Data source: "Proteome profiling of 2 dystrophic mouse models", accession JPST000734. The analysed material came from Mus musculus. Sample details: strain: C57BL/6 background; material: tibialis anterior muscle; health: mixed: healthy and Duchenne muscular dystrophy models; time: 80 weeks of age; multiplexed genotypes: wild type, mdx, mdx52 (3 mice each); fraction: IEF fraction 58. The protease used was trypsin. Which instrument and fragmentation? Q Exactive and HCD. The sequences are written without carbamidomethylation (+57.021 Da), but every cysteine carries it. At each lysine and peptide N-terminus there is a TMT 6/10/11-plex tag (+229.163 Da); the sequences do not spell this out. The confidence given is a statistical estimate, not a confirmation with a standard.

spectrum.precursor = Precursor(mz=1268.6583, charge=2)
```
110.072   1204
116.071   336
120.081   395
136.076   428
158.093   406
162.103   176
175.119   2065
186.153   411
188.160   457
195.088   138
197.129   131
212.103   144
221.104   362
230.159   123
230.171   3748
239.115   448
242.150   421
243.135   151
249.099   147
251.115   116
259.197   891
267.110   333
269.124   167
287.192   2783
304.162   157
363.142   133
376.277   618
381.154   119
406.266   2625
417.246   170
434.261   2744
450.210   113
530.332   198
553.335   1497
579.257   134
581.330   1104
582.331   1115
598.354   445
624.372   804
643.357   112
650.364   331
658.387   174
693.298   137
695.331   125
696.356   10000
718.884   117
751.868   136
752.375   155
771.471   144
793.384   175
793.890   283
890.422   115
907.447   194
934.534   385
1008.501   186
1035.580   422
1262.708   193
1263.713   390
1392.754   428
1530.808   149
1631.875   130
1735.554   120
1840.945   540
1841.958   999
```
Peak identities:
ion	m/z
y1+ +R	175.119
y2+ +E	304.162
y3+ +L	417.246
y4+ +L	530.332
y5+ +Q	658.387
y6+ +L	771.471
y7+ +Y	934.534
y8+ +T	1035.580
y10+ +NL	1262.708
y15+	1840.945
b1+ +G	287.192
b2+ +F	434.261
b3+ +F	581.330
b4+ +D	696.356
b6+ +PN	907.447
b7+ +T	1008.501
y1-NH3+	158.093
b6-NH3+	890.422
b12-NH3++	793.384
a1+	259.197
a2+	406.266
a3+	553.335
int(PN)	212.103
int(TH-H2O)	221.104
int(TH)	239.115
int(LQ)	242.150
int(LE)	243.135
int(HE-H2O)	249.099
int(HE)	267.110
int(HEN-H2O)	363.142
int(HEN)	381.154
int(PNTH)	450.210
int(PNTHE)	579.257
int(PNTHEN)	693.298
imm(H)	110.072
imm(F)	120.081
imm(Y)	136.076
whole tag	230.171
b12-NH3++ M+1	793.890
y15+ M+1	1841.958
Candidate: GFFDPNTHENLTYLQLLER [very strong]
Modified residues: only the fixed ones
Chemical formula: C113[13C]4H175N28[15N]O34
Precursor mass error: +2.4 ppm
Intensity explained: 84%
Backbone bonds with an ion: 15 of 18
Residues the ladder does not order: P5-N6, H8-E9, N10-L11